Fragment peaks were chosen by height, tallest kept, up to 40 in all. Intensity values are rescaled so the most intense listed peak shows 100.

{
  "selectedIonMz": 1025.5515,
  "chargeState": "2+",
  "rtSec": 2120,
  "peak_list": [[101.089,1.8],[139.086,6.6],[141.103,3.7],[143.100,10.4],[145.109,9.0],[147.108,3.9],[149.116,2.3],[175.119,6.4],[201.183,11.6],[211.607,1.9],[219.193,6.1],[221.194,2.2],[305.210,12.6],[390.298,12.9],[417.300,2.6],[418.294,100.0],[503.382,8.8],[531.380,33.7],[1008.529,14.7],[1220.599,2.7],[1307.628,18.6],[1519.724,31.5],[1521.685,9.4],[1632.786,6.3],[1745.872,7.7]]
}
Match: [iTRAQ8plex]-LIPDSPDVQALMYQR, 90%
PTMs: an iTRAQ 8-plex tag on the N-terminus | Calculated monoisotopic mass: 2049.0872 Da | Error: +0.6 ppm | Intensity explained: 76% | Bonds covered: 6 of 14 | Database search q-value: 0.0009 | Protein: Glutathione S-transferase rho (A0A3Q1ED43) | Protein's organism: Acanthochromis polyacanthus | Precursor neutral mass: 2049.088 Da
Assigned peaks: y1 = 175.119 | tag ion = 305.210 | a1 = 390.298 | b1 = 418.294 | a2 = 503.382 | b2 = 531.380 | y8 = 1008.529 | y10 = 1220.599 | y11 = 1307.628 | y13 = 1519.724 | y14 = 1632.786

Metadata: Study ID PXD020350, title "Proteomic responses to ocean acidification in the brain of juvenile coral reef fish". Source species: Acanthochromis polyacanthus. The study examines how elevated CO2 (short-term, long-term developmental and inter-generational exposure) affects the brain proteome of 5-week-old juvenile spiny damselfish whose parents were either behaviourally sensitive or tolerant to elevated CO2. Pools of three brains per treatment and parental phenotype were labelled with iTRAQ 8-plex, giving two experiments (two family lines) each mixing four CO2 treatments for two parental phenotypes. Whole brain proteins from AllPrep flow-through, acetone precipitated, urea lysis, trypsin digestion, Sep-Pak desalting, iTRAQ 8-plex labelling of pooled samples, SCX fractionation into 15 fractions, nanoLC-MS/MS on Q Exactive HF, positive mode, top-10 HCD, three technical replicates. The sample: material: whole brain; time: juvenile, 5 weeks old; extract: protein, tryptic peptides, SCX fractionated; mixed channels: control and elevated CO2 (short-term, long-term, inter-generational) for sensitive and tolerant parental phenotypes. Protein digestion was performed with trypsin. Measurements were performed with Q Exactive HF as the instrument.